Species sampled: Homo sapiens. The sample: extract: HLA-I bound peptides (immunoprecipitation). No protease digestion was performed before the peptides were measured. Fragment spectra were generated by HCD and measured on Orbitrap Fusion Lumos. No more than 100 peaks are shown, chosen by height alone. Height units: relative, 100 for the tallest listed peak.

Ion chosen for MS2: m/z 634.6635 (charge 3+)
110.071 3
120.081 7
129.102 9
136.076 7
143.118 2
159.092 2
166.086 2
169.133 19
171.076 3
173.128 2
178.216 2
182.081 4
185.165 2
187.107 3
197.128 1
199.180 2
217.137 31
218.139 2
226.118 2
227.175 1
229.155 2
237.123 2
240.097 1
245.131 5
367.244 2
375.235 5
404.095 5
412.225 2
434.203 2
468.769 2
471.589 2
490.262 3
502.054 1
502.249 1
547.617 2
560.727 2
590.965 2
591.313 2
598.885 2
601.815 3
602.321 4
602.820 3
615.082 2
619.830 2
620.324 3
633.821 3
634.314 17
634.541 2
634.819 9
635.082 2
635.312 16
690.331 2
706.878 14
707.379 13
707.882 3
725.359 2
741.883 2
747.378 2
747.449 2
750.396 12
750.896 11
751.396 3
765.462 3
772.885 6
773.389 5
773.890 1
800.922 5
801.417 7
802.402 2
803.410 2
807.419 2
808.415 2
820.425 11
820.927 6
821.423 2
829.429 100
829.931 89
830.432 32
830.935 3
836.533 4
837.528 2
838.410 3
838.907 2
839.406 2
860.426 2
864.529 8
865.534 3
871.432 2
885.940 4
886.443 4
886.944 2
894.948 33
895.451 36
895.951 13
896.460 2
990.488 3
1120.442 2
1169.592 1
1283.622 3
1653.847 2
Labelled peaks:
- y3, 375.235
- y4, 490.262
- y10^2, 601.815
- y12^2, 706.878
- y13^2, 750.396
- y14^2, 800.922
- y15^2, 829.429
- y16^2, 894.948
- b2, 245.131
- b16^2, 885.940
- y4-17^2, 237.123
- y13-17^2, 741.883
- y15-18^2, 820.425
- a2, 217.137
- a2 isotope, 218.139
- y10^2 isotope, 602.321
- y10^2 2nd isotope, 602.820
- y12^2 isotope, 707.379
- y12^2 2nd isotope, 707.882
- y13^2 isotope, 750.896
- y13^2 2nd isotope, 751.396
- y14^2 isotope, 801.417
- y15-18^2 isotope, 820.927
- y15-18^2 2nd isotope, 821.423
- y15^2 isotope, 829.931
- y15^2 2nd isotope, 830.432
- y15^2 3rd isotope, 830.935
- b16^2 isotope, 886.443
- b16^2 2nd isotope, 886.944
- y16^2 isotope, 895.451
- y16^2 2nd isotope, 895.951
- y16^2 3rd isotope, 896.460
Candidate sequences:
* IMGTSPLQIDRAEDRSI (confidence 99%)
Calculated mass: 1900.9677 Da | Precursor error: +0.5 ppm | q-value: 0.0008 | Order not fixed by the main ion series: P6-L7, Q8-E13, R15-S16